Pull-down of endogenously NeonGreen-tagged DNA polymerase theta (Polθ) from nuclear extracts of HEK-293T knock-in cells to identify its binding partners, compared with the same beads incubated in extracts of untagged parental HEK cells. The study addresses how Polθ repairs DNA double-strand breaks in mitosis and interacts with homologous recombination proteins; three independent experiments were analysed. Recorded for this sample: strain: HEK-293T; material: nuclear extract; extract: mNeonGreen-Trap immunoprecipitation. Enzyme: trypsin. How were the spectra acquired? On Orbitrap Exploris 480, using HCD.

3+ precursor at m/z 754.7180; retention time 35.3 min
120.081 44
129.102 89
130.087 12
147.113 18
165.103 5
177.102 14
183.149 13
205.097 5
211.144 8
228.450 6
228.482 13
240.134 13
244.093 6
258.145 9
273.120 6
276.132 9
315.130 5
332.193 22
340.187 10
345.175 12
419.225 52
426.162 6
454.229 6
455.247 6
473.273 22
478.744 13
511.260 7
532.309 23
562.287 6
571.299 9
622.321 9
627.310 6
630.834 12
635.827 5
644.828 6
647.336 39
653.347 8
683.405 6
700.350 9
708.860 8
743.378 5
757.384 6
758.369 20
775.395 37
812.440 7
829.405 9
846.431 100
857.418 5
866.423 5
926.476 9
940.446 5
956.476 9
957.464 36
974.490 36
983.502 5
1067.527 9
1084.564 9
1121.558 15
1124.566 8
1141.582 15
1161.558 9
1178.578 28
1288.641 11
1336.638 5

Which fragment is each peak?
y1	147.11
y3	332.19
y4	419.23
y5	532.31
y6	647.34
y7	775.40
y8	846.43
y9	974.49
y10	1121.56
y11	1178.58
y13	1336.64
y20(2+)	1067.53
b3	345.18
b4	473.27
b6	683.41
b10	1084.56
b11	1141.58
b11(2+)	571.30
b12	1288.64
b12(2+)	644.83
b13(2+)	708.86
y1-H2O	129.10
y1-NH3	130.09
y2-NH3	258.15
y7-H2O	757.38
y7-NH3	758.37
y8-NH3	829.41
y9-H2O	956.48
y9-NH3	957.46
y9-H2O(2+)	478.74
y11-NH3	1161.56
b11-NH3	1124.57
b11-H2O(2+)	562.29
b12-H2O(2+)	635.83
b13-NH3(2+)	700.35
int GF-CO	177.10
int PL-CO	183.15
int GF	205.10
int PL	211.14
int EN	244.09
int NGT	273.12
int FQ	276.13
int AQD	315.13
int PLE	340.19
int PLEN	454.23
immonium F	120.08

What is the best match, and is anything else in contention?
KSEKPLENGTGFQAQDISGQK
Probability: 99%